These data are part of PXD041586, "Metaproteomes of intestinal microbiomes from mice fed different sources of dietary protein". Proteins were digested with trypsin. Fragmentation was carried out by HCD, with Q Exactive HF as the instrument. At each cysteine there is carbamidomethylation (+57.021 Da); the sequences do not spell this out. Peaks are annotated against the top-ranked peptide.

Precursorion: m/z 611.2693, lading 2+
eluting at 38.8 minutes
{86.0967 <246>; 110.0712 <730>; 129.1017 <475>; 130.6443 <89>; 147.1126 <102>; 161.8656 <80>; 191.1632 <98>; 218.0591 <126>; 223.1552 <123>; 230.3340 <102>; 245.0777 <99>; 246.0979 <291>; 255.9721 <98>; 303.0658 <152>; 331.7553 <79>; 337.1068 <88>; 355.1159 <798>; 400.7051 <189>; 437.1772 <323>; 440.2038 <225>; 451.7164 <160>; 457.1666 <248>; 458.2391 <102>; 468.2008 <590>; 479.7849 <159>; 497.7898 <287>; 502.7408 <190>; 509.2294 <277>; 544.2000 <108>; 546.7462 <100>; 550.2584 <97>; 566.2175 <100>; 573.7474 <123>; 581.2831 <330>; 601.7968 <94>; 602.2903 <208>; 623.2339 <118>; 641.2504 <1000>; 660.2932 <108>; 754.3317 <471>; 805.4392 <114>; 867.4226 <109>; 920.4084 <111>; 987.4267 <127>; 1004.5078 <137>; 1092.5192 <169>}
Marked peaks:
  457.17 y_4
  544.20 y_5 +S
  641.25 y_6 +P
  754.33 y_7 +L
  867.42 y_8 +I
  502.74 y_9^2 +H
  218.06 b_2 +GC
  355.12 b_3 +H
  468.20 b_4 +I
  581.28 b_5 +L
  451.72 b_8^2 +PSH
  509.23 b_9^2 +D
  573.75 b_10^2 +E
  623.23 y_6-H2O
  337.11 b_3-H2O
  440.20 a_4
  245.08 int(DE)
  437.18 int(PSHD)
  566.22 int(PSHDE)
  86.10 immonium L/I
  110.07 immonium H
Ranked matches:
#1 GCHILPSHDEG - 0.99
Mods: only the fixed ones; Calculated monoisotopic mass: 1220.5244 Da; Share of listed intensity explained: 64%; Backbone bonds with an ion: 9 of 10; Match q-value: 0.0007; Protein: Polymeric immunoglobulin receptor (Pigr, O70570); Residues: 504-514; Observed mass: 1220.524 Da; Peptide ends: one end was not made by the enzyme; Order taken from the database: G1-C2